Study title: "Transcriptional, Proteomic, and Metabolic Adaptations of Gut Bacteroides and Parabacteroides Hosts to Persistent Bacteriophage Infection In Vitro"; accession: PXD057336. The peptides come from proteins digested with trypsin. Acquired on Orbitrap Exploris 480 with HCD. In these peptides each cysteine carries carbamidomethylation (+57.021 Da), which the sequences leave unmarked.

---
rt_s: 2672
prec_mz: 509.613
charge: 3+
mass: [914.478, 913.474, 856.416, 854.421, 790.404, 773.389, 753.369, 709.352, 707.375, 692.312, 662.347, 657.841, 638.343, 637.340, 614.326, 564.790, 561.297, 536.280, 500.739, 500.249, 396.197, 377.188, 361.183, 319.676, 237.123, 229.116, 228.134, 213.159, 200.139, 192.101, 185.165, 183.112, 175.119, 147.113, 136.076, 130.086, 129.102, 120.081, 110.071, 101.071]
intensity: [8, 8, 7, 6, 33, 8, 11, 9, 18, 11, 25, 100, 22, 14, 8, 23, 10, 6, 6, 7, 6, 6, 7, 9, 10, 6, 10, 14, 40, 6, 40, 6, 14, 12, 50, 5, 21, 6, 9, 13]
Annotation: y1 175.119, y9++ 536.280, y10++ 564.790, y11++ 614.326, y12++ 657.841, y13++ 707.375, b2 213.159, a2 185.165, imm. Q 101.071
Top candidate: IVSVGPDRGQTIER - 90%
Modified residues: none
Molecular formula: C64H111N21O22
Calculated mass: 1525.8213 Da
Explained intensity: 37%
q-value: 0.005
Source protein: Adenylosuccinate synthetase (purA, A0A412Y5X7)
Location: 406-419
Likely also present: NLQTSLGER (2+), giving b2 228.134, y3 361.183, y5 561.297, y6 662.347, y7 790.404